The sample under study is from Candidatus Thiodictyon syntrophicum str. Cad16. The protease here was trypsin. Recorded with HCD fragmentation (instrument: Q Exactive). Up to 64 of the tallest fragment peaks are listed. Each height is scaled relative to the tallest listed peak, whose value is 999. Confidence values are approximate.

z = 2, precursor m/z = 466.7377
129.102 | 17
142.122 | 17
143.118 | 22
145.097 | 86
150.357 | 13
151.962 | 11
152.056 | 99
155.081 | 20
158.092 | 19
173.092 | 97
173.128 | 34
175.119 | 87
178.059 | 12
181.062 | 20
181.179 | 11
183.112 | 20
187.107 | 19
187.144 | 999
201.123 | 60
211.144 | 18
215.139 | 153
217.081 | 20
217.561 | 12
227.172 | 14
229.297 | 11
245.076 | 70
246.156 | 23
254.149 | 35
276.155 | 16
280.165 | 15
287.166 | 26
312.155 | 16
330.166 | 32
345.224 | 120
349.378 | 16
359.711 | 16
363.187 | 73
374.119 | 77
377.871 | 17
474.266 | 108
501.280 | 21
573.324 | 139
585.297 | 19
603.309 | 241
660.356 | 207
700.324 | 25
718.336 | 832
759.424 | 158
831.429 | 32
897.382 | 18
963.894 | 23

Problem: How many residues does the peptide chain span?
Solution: 8 residues in total.

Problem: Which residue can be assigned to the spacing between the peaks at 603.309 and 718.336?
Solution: Gap: 115.027 | Match: aspartate (D) | Residue mass: 115.027

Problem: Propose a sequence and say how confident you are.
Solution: TLDEEVAR, 0.99

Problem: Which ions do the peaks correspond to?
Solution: 175.12 -> y1, 246.16 -> y2, 345.22 -> y3, 474.27 -> y4, 603.31 -> y5, 718.34 -> y6, 215.14 -> b2, 330.17 -> b3, 158.09 -> y1-NH3, 585.30 -> y5-H2O, 700.32 -> y6-H2O, 312.16 -> b3-H2O, 187.14 -> a2, 217.08 -> internal DE-CO, 245.08 -> internal DE, 374.12 -> internal DEE
Likely also present: ATVSPLSEK/2 at m/z 466.26, with 173.09 -> b2, 276.16 -> y2, 363.19 -> y3, 573.32 -> y5, 660.36 -> y6, 759.42 -> y7